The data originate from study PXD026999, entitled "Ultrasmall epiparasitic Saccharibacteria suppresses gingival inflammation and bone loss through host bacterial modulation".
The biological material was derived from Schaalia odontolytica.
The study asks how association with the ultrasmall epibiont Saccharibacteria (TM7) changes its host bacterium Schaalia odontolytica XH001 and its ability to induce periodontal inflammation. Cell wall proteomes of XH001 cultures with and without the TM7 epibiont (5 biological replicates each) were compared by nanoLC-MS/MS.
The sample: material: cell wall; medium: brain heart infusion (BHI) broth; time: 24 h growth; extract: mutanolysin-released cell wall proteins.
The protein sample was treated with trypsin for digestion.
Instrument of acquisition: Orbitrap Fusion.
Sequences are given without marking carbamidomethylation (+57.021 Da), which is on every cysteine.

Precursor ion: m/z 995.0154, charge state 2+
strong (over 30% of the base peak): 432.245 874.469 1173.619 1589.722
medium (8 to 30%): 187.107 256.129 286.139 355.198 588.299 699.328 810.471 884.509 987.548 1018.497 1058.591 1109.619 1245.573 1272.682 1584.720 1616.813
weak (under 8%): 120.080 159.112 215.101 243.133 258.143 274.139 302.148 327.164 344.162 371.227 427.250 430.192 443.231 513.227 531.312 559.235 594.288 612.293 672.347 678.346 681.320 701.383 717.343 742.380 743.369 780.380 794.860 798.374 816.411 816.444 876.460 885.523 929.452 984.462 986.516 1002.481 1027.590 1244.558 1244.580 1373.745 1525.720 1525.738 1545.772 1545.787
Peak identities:
- y4, 432.245
- y5, 531.312
- y6, 678.346
- y8, 874.469
- y9, 987.548
- y10, 1058.591
- y11, 1173.619
- y12, 1272.682
- y13, 1373.745
- y15, 1545.787
- y16, 1616.813
- b2, 187.107
- b3, 274.139
- b8, 717.343
- b9, 816.411
- b11, 1002.481
- y8-CH4SO, 810.471
- y11-CH4SO, 1109.619
- b3-H2O, 256.129
- b4-H2O, 355.198
- b8-H2O, 699.328
- b11-H2O, 984.462
- a2, 159.112
- precursor-NH3(2+), 986.516
- internal VD, 215.101
- internal SVA, 258.143
- internal VDA, 286.139
- internal PVM(ox), 344.162
- internal PVM(ox)V, 443.231
Ranked matches:
1. SVSVAGDTVDALPVM(ox)VPSTK | 99%
Modified residues: oxidation on M15
Theoretical neutral mass: 1988.0136 Da
Mass error: +1.3 ppm
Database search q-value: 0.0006
Precursor neutral mass: 1988.016 Da
Residues whose order the peaks leave open: S1-V2, G6-D7, P13-V14, P17-K20